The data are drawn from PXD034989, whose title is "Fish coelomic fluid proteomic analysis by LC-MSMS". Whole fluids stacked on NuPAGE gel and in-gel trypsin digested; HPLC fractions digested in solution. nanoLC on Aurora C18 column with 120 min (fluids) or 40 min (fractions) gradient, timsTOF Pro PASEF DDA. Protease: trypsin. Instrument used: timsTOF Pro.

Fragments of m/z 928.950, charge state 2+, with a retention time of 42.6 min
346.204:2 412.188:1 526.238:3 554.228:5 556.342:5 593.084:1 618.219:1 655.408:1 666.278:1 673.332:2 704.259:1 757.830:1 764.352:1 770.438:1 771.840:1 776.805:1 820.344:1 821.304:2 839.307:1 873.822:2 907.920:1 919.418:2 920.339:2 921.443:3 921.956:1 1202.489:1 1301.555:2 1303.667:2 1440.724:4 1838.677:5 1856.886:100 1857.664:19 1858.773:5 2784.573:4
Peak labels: {"y3 +AQK": 346.204, "y5 +PL": 556.342, "y6 +V": 655.408, "y7 +D": 770.438, "y11": 1303.667, "y12 +H": 1440.724, "b6": 554.228, "b11": 1202.489, "b12 +V": 1301.555, "a6": 526.238, "p": 1856.886}
Possible sequences:
- SSGNAHPLC[+57.0215]YDVPLAQK [high, 90%]
Modified residues: carbamidomethylation on C9
Molecular formula: C80H125N23O26S
Order not fixed by the main ion series: S1-A5, P7-Y10, P13-L14, A15-K17